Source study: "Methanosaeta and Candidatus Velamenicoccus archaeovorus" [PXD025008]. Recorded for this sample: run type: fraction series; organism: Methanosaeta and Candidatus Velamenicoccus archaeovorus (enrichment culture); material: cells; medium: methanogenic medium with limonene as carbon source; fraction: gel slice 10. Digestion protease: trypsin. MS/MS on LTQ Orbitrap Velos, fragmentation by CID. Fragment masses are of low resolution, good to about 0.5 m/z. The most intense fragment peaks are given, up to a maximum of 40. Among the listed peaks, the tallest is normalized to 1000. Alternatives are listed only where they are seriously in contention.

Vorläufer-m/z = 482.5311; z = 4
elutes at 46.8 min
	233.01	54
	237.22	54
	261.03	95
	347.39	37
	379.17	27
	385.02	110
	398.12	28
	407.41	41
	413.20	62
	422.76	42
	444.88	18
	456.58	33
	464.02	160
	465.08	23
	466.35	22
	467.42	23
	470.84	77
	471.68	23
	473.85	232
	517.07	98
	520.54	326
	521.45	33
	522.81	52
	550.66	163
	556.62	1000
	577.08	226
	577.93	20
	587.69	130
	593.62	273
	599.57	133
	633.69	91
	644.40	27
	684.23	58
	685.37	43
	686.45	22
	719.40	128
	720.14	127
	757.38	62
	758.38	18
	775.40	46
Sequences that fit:
* METQATLILIKPDGLKR (99%)
PTMs: none | Calculated monoisotopic mass: 1926.0972 Da | Error: -1.0 ppm | Backbone bonds with an ion: 7 of 16
Fragment ions:
y15^3: 556.62
y9^2: 520.54
y10^2: 577.08
y8^2: 464.02
y16^3: 599.57
y10^3: 385.02
b2: 261.03
y11^2: 633.69
b7-H2O: 757.38
a2: 233.01
b7: 775.40
y7^2: 407.41
b7-H2O isotope: 758.38